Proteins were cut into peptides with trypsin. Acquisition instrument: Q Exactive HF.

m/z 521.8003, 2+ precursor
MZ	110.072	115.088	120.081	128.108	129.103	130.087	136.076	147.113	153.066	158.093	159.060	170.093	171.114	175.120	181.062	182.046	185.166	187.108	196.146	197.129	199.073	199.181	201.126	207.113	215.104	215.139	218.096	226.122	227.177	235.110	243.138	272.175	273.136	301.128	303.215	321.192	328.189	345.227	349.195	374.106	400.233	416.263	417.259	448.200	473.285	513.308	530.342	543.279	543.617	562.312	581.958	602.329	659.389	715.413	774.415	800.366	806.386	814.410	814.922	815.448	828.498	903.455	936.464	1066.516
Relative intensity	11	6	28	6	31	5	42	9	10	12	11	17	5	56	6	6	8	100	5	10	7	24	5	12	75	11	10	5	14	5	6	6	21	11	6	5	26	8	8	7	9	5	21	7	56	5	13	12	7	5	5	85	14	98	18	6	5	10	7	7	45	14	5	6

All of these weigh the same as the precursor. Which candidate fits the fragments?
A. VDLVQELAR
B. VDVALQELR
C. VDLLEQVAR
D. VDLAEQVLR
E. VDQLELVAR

The peptide is VDLLEQVAR (C). b and y ions that find a matching peak: 5 for A, 3 for B, 8 for C, 5 for D and 4 for E.

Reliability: confident
Peak labels:
158.093 → y(1)-NH3
171.114 → internal VA
175.120 → y(1)
187.108 → a(2)
199.181 → internal LL-CO
215.104 → b(2)
227.177 → internal LL
328.189 → b(3)
345.227 → y(3)
473.285 → y(4)
602.329 → y(5)
715.413 → y(6)
828.498 → y(7)